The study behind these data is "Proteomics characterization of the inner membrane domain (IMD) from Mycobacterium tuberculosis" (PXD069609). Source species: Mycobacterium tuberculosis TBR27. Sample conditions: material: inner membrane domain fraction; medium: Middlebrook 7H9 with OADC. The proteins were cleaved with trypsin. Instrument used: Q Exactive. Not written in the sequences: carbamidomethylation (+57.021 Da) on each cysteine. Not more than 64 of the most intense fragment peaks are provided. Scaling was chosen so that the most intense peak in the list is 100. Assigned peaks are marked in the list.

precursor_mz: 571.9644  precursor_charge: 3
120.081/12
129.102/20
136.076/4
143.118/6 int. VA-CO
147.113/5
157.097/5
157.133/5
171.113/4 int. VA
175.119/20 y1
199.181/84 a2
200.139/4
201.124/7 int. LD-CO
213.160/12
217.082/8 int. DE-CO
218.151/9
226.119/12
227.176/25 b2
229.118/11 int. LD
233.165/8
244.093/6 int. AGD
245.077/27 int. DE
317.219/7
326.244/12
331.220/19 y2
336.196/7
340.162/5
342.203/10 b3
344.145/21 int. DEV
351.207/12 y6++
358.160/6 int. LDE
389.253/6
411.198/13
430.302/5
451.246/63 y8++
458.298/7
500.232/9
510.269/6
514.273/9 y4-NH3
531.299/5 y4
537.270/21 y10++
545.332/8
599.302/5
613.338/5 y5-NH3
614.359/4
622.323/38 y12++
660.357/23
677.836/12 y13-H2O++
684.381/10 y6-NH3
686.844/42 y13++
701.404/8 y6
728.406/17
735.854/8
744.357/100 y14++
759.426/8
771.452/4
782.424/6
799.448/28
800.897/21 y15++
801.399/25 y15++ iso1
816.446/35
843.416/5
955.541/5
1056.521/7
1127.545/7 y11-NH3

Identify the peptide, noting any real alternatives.
- LLDEVAGDAEAVAERR: very strong, 99%